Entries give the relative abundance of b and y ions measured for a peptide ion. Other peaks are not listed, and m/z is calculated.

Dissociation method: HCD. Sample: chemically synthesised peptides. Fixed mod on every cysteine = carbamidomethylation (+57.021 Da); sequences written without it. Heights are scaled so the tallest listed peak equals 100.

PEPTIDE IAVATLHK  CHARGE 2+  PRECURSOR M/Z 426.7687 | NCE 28
1. 147.113 ... 5 (y1)
2. 185.128 ... 62 (b2)
3. 284.172 ... 23 (y2)
4. 284.197 ... 4 (b3)
5. 285.174 ... 4 (y5++)
6. 334.708 ... 15 (y6++)
7. 370.227 ... 11 (y7++)
8. 397.256 ... 7 (y3)
9. 456.282 ... 2 (b5)
10. 498.303 ... 20 (y4)
11. 569.341 ... 60 (y5)
12. 668.409 ... 100 (y6)
13. 739.446 ... 80 (y7)

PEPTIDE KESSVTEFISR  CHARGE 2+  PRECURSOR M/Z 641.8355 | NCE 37
1. 175.119 ... 19 (y1)
2. 258.145 ... 15 (b2)
3. 262.151 ... 9 (y2)
4. 345.177 ... 5 (b3)
5. 375.235 ... 5 (y3)
6. 432.209 ... 2 (b4)
7. 513.267 ... 2 (y9++)
8. 522.303 ... 27 (y4)
9. 531.277 ... 2 (b5)
10. 651.346 ... 13 (y5)
11. 752.394 ... 49 (y6)
12. 761.368 ... 2 (b7)
13. 851.462 ... 19 (y7)
14. 908.436 ... 2 (b8)
15. 938.494 ... 26 (y8)
16. 1025.526 ... 100 (y9)
17. 1154.569 ... 57 (y10)

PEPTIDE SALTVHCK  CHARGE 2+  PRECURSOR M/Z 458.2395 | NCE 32
1. 147.113 ... 4 (y1)
2. 159.076 ... 48 (b2)
3. 272.160 ... 11 (b3)
4. 307.143 ... 41 (y2)
5. 322.663 ... 10 (y5++)
6. 373.208 ... 6 (b4)
7. 379.205 ... 35 (y6++)
8. 414.723 ... 9 (y7++)
9. 444.202 ... 59 (y3)
10. 543.271 ... 38 (y4)
11. 609.336 ... 2 (b6)
12. 644.318 ... 100 (y5)
13. 757.403 ... 59 (y6)
14. 828.440 ... 5 (y7)

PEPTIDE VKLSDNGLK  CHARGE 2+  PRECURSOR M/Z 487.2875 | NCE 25
1. 147.113 ... 6 (y1)
2. 228.171 ... 28 (b2)
3. 317.218 ... 1 (y3)
4. 341.255 ... 7 (b3)
5. 428.287 ... 1 (b4)
6. 431.261 ... 11 (y4)
7. 437.753 ... 43 (y8++)
8. 543.314 ... 5 (b5)
9. 546.288 ... 6 (y5)
10. 633.320 ... 28 (y6)
11. 746.404 ... 100 (y7)
12. 827.462 ... 3 (b8)
13. 874.499 ... 3 (y8)

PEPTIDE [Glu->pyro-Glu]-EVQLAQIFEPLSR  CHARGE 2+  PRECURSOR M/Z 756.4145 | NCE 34
1. 175.119 ... 5 (y1)
2. 211.108 ... 7 (b2)
3. 262.151 ... 4 (y2)
4. 339.166 ... 100 (b3)
5. 452.250 ... 44 (b4)
6. 472.288 ... 46 (y4)
7. 523.287 ... 26 (b5)
8. 601.330 ... 14 (y5)
9. 651.346 ... 3 (b6)
10. 748.399 ... 43 (y6)
11. 764.430 ... 4 (b7)
12. 861.483 ... 30 (y7)
13. 989.541 ... 33 (y8)
14. 1060.579 ... 25 (y9)
15. 1173.663 ... 5 (y10)

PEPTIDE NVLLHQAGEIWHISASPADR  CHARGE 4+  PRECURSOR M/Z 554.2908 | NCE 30
1. 175.119 ... 20 (y1)
2. 214.119 ... 36 (b2)
3. 229.622 ... 17 (y4++)
4. 327.203 ... 7 (b3)
5. 361.183 ... 6 (y3)
6. 458.236 ... 33 (y4)
7. 477.244 ... 25 (y9++)
8. 545.268 ... 16 (y5)
9. 570.283 ... 15 (y10++)
10. 592.292 ... 77 (y16+++)
11. 616.305 ... 20 (y6)
12. 626.825 ... 10 (y11++)
13. 629.987 ... 36 (y17+++)
14. 667.682 ... 83 (y18+++)
15. 691.347 ... 7 (y12++)
16. 700.704 ... 10 (y19+++)
17. 703.337 ... 100 (y7)
18. 719.857 ... 28 (y13++)
19. 755.376 ... 35 (y14++)
20. 816.421 ... 52 (y8)
21. 819.405 ... 33 (y15++)
22. 887.935 ... 14 (y16++)
23. 953.480 ... 17 (y9)
24. 1139.559 ... 3 (y10)

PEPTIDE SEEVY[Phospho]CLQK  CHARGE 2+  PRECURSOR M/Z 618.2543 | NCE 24
1. 147.113 ... 25 (y1)
2. 217.082 ... 84 (b2)
3. 275.171 ... 12 (y2)
4. 346.124 ... 58 (b3)
5. 388.255 ... 6 (y3)
6. 396.162 ... 5 (y5++)
7. 445.193 ... 15 (b4)
8. 445.696 ... 9 (y6++)
9. 510.217 ... 34 (y7++)
10. 548.286 ... 15 (y4)
11. 574.738 ... 6 (y8++)
12. 688.223 ... 5 (b5)
13. 791.316 ... 100 (y5)
14. 848.253 ... 3 (b6)
15. 890.384 ... 69 (y6)
16. 961.337 ... 5 (b7)
17. 1019.427 ... 48 (y7)
18. 1089.396 ... 6 (b8)

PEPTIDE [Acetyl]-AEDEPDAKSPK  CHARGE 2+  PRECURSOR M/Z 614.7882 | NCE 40
1. 147.113 ... 28 (y1)
2. 243.098 ... 64 (b2)
3. 244.166 ... 81 (y2)
4. 265.668 ... 1 (y5++)
5. 323.182 ... 2 (y6++)
6. 331.198 ... 90 (y3)
7. 358.124 ... 33 (b3)
8. 371.708 ... 39 (y7++)
9. 436.230 ... 2 (y8++)
10. 459.293 ... 17 (y4)
11. 487.167 ... 3 (b4)
12. 493.743 ... 3 (y9++)
13. 530.330 ... 51 (y5)
14. 645.357 ... 24 (y6)
15. 742.409 ... 100 (y7)
16. 871.452 ... 10 (y8)
17. 985.411 ... 2 (b9)
18. 986.479 ... 16 (y9)
19. 1115.521 ... 2 (y10)

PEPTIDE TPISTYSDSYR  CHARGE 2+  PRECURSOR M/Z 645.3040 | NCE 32
1. 175.119 ... 7 (y1)
2. 199.108 ... 30 (b2)
3. 312.192 ... 16 (b3)
4. 338.182 ... 1 (y2)
5. 399.224 ... 8 (b4)
6. 425.214 ... 18 (y3)
7. 500.271 ... 2 (b5)
8. 540.241 ... 4 (y4)
9. 594.780 ... 19 (y10++)
10. 627.273 ... 20 (y5)
11. 790.337 ... 25 (y6)
12. 891.384 ... 30 (y7)
13. 978.416 ... 100 (y8)
14. 1091.500 ... 30 (y9)
15. 1188.553 ... 3 (y10)

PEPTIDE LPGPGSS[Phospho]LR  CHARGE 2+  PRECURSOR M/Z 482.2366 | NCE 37
1. 175.119 ... 73 (y1)
2. 211.144 ... 35 (b2)
3. 268.166 ... 16 (b3)
4. 288.203 ... 88 (y2)
5. 348.657 ... 100 (y6++)
6. 377.168 ... 10 (y7++)
7. 425.695 ... 30 (y8++)
8. 696.308 ... 32 (y6)
9. 850.382 ... 8 (y8)

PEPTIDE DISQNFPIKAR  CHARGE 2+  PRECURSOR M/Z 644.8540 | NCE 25
1. 175.119 ... 9 (y1)
2. 229.118 ... 20 (b2)
3. 246.156 ... 12 (y2)
4. 316.150 ... 5 (b3)
5. 374.251 ... 9 (y3)
6. 423.253 ... 3 (y7++)
7. 444.209 ... 3 (b4)
8. 487.283 ... 9 (y8++)
9. 487.335 ... 5 (y4)
10. 522.280 ... 8 (b9++)
11. 530.799 ... 100 (y9++)
12. 558.252 ... 8 (b5)
13. 584.388 ... 56 (y5)
14. 587.341 ... 30 (y10++)
15. 705.320 ... 14 (b6)
16. 731.456 ... 25 (y6)
17. 845.499 ... 30 (y7)
18. 973.558 ... 12 (y8)
19. 1043.552 ... 6 (b9)
20. 1060.590 ... 20 (y9)
21. 1114.589 ... 3 (b10)

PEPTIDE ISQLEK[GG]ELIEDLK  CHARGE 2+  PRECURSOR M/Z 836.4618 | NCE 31
1. 147.113 ... 35 (y1)
2. 201.123 ... 11 (b2)
3. 260.197 ... 81 (y2)
4. 329.182 ... 58 (b3)
5. 375.224 ... 39 (y3)
6. 442.266 ... 22 (b4)
7. 504.266 ... 77 (y4)
8. 551.311 ... 10 (y8++)
9. 571.309 ... 16 (b5)
10. 615.832 ... 5 (y9++)
11. 617.350 ... 55 (y5)
12. 672.374 ... 27 (y10++)
13. 706.867 ... 4 (b11++)
14. 730.435 ... 45 (y6)
15. 736.404 ... 17 (y11++)
16. 779.920 ... 100 (y12++)
17. 813.446 ... 19 (b6)
18. 859.477 ... 69 (y7)
19. 942.489 ... 17 (b7)
20. 1055.573 ... 26 (b8)
21. 1101.615 ... 72 (y8)
22. 1168.657 ... 16 (b9)
23. 1230.658 ... 86 (y9)
24. 1297.700 ... 6 (b10)
25. 1343.742 ... 61 (y10)
26. 1412.727 ... 10 (b11)
27. 1471.800 ... 5 (y11)
28. 1525.811 ... 4 (b12)
29. 1558.832 ... 4 (y12)

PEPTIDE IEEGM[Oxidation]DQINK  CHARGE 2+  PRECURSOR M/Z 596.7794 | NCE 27
1. 147.113 ... 9 (y1)
2. 243.134 ... 76 (b2)
3. 261.156 ... 31 (y2)
4. 372.177 ... 11 (b3)
5. 374.240 ... 14 (y3)
6. 411.195 ... 2 (y7++)
7. 429.198 ... 1 (b4)
8. 475.716 ... 10 (y8++)
9. 502.298 ... 7 (y4)
10. 540.237 ... 12 (y9++)
11. 576.233 ... 2 (b5)
12. 617.325 ... 10 (y5)
13. 691.260 ... 4 (b6)
14. 764.361 ... 6 (y6)
15. 819.319 ... 7 (b7)
16. 821.382 ... 37 (y7)
17. 932.403 ... 22 (b8)
18. 950.425 ... 100 (y8)
19. 1046.446 ... 4 (b9)
20. 1079.467 ... 26 (y9)